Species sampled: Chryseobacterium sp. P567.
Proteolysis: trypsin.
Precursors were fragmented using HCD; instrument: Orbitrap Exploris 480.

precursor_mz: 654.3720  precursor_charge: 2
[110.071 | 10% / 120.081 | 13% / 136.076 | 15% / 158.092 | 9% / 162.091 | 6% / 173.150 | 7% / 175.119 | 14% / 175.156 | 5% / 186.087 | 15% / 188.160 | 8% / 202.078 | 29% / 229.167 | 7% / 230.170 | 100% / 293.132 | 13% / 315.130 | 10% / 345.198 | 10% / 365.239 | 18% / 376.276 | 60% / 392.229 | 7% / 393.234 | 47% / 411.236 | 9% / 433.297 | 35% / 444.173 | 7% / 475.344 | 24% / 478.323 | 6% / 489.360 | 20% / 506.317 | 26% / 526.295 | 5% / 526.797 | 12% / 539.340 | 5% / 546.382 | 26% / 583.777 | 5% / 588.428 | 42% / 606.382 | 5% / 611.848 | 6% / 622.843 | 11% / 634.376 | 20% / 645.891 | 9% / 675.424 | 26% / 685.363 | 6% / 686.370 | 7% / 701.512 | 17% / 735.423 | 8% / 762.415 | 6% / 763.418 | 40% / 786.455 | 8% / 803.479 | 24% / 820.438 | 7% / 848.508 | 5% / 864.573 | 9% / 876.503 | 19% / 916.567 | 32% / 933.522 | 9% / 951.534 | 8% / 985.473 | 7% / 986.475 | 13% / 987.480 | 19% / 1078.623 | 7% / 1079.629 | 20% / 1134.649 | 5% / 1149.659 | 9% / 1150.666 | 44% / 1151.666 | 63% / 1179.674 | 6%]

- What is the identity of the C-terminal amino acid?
  The residue is lysine (K).

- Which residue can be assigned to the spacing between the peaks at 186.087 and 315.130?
  Here the gap is 129.043, a match for glutamate (E) with its residue mass of 129.043.

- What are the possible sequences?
  NAEEYILVK[TMT6plex] [99%]

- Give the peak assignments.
  136.076 (imm Y), 158.092 (a2), 186.087 (b2), 230.170 (cleaved tag), 315.130 (b3), 376.276 (y1), 444.173 (b4), 475.344 (y2), 588.428 (y3), 701.512 (y4), 864.573 (y5)